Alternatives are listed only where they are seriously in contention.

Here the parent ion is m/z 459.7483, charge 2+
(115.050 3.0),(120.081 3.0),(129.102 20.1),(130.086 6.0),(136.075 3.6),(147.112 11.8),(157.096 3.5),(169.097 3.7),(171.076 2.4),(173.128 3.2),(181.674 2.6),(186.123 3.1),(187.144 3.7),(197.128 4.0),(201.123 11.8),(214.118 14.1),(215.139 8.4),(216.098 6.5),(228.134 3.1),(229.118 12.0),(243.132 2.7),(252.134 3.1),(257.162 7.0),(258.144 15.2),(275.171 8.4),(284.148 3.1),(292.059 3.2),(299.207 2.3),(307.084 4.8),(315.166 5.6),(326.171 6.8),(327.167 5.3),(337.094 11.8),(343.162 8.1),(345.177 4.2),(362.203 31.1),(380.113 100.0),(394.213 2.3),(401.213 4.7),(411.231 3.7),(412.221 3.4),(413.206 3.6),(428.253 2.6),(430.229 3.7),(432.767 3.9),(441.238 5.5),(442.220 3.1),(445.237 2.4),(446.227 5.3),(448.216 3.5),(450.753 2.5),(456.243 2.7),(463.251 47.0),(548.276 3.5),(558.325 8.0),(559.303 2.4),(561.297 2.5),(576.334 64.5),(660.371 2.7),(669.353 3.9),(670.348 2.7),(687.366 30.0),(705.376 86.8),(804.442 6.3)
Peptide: GGVELTSQK [99%]
Modifications: none
Formula: C38H67N11O15
Monoisotopic mass: 917.4818 Da
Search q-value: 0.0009
Termini: one end was not made by the enzyme
Order not shown by the fragments: none
Interpreted peaks:
(115.050 3.0) "b_2",(120.081 3.0) "?",(129.102 20.1) "y_1-H2O",(130.086 6.0) "y_1-NH3",(136.075 3.6) "?",(147.112 11.8) "y_1",(157.096 3.5) "internal-GV",(169.097 3.7) "?",(171.076 2.4) "?",(173.128 3.2) "?",(181.674 2.6) "?",(186.123 3.1) "a_3",(187.144 3.7) "internal-LT-CO",(197.128 4.0) "internal-LT-H2O",(201.123 11.8) "internal-VE-CO",(214.118 14.1) "b_3",(215.139 8.4) "internal-LT",(216.098 6.5) "internal-SQ",(228.134 3.1) "?",(229.118 12.0) "internal-VE",(243.132 2.7) "internal-EL",(252.134 3.1) "?",(257.162 7.0) "y_2-H2O",(258.144 15.2) "y_2-NH3",(275.171 8.4) "y_2",(284.148 3.1) "?",(292.059 3.2) "?",(299.207 2.3) "?",(307.084 4.8) "?",(315.166 5.6) "a_4",(326.171 6.8) "?",(327.167 5.3) "?",(337.094 11.8) "?",(343.162 8.1) "b_4",(345.177 4.2) "y_3-NH3",(362.203 31.1) "y_3",(380.113 100.0) "?",(394.213 2.3) "y_7-NH3^2",(401.213 4.7) "?",(411.231 3.7) "?",(412.221 3.4) "?",(413.206 3.6) "?",(428.253 2.6) "?",(430.229 3.7) "internal-LTSQ",(432.767 3.9) "?",(441.238 5.5) "?",(442.220 3.1) "?",(445.237 2.4) "y_4-H2O",(446.227 5.3) "y_4-NH3",(448.216 3.5) "?",(450.753 2.5) "?",(456.243 2.7) "b_5",(463.251 47.0) "y_4",(548.276 3.5) "?",(558.325 8.0) "y_5-H2O",(559.303 2.4) "y_5-NH3",(561.297 2.5) "?",(576.334 64.5) "y_5",(660.371 2.7) "?",(669.353 3.9) "?",(670.348 2.7) "?",(687.366 30.0) "y_6-H2O",(705.376 86.8) "y_6",(804.442 6.3) "y_7"

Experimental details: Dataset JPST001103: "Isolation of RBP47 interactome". The analysed material came from Arabidopsis thaliana. Sample details: material: leaf; extract: anti-GFP immunoprecipitate, on-bead tryptic digest. The protease here was trypsin. The spectra were recorded on LTQ Orbitrap.